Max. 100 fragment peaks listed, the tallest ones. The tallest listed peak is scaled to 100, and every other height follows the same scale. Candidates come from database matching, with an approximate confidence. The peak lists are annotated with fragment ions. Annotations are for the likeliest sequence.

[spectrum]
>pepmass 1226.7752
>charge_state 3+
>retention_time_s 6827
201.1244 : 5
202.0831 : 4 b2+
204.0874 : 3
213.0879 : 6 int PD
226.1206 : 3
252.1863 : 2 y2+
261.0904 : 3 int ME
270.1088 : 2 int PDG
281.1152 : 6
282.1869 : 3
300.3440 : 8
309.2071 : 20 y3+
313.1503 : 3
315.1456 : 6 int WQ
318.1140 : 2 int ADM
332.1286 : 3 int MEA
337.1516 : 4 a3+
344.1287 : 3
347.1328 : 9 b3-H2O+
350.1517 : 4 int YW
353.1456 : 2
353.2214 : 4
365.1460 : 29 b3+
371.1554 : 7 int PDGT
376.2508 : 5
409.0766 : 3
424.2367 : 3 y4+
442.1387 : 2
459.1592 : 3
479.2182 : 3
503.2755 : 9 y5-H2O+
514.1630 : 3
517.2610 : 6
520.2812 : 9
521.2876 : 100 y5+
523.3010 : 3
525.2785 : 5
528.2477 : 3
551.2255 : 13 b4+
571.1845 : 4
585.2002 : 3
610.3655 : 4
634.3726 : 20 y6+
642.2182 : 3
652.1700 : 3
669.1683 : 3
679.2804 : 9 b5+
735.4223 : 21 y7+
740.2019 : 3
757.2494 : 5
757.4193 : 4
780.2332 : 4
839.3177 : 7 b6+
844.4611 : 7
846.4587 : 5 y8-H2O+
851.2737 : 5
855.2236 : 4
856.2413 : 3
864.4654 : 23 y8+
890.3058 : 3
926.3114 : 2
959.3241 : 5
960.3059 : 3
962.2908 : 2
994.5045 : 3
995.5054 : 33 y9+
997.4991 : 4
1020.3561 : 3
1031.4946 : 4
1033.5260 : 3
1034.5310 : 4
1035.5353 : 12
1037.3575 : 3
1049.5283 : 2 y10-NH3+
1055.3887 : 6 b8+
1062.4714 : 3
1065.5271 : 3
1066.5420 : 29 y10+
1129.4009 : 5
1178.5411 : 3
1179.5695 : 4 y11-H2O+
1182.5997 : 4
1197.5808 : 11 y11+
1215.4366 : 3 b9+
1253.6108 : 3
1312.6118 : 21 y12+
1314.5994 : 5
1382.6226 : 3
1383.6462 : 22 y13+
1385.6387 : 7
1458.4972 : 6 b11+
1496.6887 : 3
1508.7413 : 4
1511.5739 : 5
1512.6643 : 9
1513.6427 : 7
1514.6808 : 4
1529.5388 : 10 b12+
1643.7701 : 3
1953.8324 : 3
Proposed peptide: NSYWQC(cam)SEC(cam)DQAGS(ph)S(ph)DMEADMAMETLPDGTK(+4) (98%)
Monoisotopic mass: 3677.2989 Da | Precursor error: +1.3 ppm | Matched intensity: 64% | Bond coverage: 21 of 30 | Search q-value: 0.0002 | Source protein: PHD finger protein 14 (PHF14, O94880) | Taxon: Homo sapiens | Measured neutral mass: 3677.304 Da

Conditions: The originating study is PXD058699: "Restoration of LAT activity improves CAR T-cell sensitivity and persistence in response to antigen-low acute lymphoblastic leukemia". Species sampled: Homo sapiens. Sample conditions: strain: Jurkat (CD22BBz CAR clone) co-incubated with NALM6; material: cells; time: 15 min co-incubation; extract: phosphopeptides (TiO2 and Fe-NTA enrichment); fraction: high pH fraction 11. Cleaved with trypsin. Recorded with HCD fragmentation (instrument: Q Exactive HF-X).